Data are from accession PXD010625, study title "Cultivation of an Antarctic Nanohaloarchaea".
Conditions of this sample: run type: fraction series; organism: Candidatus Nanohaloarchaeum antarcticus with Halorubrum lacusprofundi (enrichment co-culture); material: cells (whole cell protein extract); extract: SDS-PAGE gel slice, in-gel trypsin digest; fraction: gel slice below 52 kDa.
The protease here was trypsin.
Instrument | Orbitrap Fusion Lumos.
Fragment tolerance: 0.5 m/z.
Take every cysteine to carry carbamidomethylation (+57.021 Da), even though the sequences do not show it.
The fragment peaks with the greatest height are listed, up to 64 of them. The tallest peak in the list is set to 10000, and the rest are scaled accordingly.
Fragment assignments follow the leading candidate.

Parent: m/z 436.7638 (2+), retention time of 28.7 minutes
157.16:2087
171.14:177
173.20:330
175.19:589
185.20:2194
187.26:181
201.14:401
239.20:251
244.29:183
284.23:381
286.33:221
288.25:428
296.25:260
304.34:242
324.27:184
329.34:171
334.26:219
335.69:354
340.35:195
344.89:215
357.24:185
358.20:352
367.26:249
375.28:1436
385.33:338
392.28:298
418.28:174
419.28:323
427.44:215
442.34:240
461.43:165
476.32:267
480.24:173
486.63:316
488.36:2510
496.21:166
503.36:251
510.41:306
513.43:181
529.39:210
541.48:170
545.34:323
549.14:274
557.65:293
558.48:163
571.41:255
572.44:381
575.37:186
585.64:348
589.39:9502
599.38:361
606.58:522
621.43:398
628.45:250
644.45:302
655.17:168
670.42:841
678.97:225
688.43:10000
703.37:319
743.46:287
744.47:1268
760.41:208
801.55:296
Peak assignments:
m/z 175.19: y1
m/z 304.34: y2
m/z 375.28: y3
m/z 488.36: y4
m/z 589.39: y5
m/z 688.43: y6
m/z 801.55: y7
m/z 185.20: b2
m/z 284.23: b3
m/z 385.33: b4
m/z 358.20: y3-NH3
m/z 571.41: y5-H2O
m/z 572.44: y5-NH3
m/z 670.42: y6-H2O
m/z 367.26: b4-H2O
m/z 157.16: a2 or y1-H2O
Best match: ALVTLAER (high)
Formula: C38H69N11O12
Error: +0.4 ppm
Matched intensity: 70%
Precursor neutral mass: 871.513 Da